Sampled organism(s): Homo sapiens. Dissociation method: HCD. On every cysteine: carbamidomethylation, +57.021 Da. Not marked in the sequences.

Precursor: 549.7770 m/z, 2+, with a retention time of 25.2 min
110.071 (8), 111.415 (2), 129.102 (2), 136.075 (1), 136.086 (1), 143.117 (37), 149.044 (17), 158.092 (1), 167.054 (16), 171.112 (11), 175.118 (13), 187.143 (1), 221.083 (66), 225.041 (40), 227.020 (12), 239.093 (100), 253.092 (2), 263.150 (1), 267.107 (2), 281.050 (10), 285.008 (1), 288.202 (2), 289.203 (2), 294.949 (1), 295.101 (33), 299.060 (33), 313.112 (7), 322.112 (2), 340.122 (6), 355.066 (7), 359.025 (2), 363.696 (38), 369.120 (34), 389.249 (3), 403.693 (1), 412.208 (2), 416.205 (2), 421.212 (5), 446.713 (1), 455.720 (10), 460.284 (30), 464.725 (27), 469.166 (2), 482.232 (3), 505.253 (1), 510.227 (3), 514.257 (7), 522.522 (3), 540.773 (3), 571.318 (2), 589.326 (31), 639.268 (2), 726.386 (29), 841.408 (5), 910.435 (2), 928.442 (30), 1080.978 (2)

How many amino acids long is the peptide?
Residue count: 10.

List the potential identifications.
  AVSDHEATLR - 99%

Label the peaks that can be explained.
y6++ at 363.70, a2+ at 143.12, y5+ at 589.33, y8+ at 928.44, y4+ at 460.28, y6+ at 726.39, y8++ at 464.73, y1+ at 175.12, b2+ at 171.11, y8-H2O++ at 455.72, immonium H at 110.07, y9++ at 514.26, SDH internal at 340.12, y7+ at 841.41, y7++ at 421.21, precursor-H2O++ at 540.77, y3+ at 389.25, b5+ at 510.23, a5+ at 482.23, HE internal at 267.11, SDH-H2O internal at 322.11, y8-H2O+ at 910.44, SDHE internal at 469.17, y5-H2O+ at 571.32, b6+ at 639.27, y2+ at 288.20, y7-H2O++ at 412.21, DH internal at 253.09, y1-NH3+ at 158.09, y9-H2O++ at 505.25

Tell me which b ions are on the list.
b2, b5 and b6.